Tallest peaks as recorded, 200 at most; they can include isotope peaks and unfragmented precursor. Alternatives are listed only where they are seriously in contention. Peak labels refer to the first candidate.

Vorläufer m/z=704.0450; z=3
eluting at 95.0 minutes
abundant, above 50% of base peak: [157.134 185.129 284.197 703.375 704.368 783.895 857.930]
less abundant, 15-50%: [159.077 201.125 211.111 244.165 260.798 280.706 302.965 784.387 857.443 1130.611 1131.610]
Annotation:
- 1130.611: y11
- 783.895: y15++
- 185.129: b2
- 284.197: b3
- 157.134: a2
- 159.077: TG internal
- 1131.610: y11 M+1
Suggested sequence: AIVLFSPDHPGLTGTSQIEK 0.90
Precursor error: +1.2 ppm
Backbone bonds with an ion: 4 of 19
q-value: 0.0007

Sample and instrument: Material from Mus musculus was analysed. Peptides were produced with trypsin as the protease. MS instrument: Orbitrap Exploris 480 | fragmentation: HCD.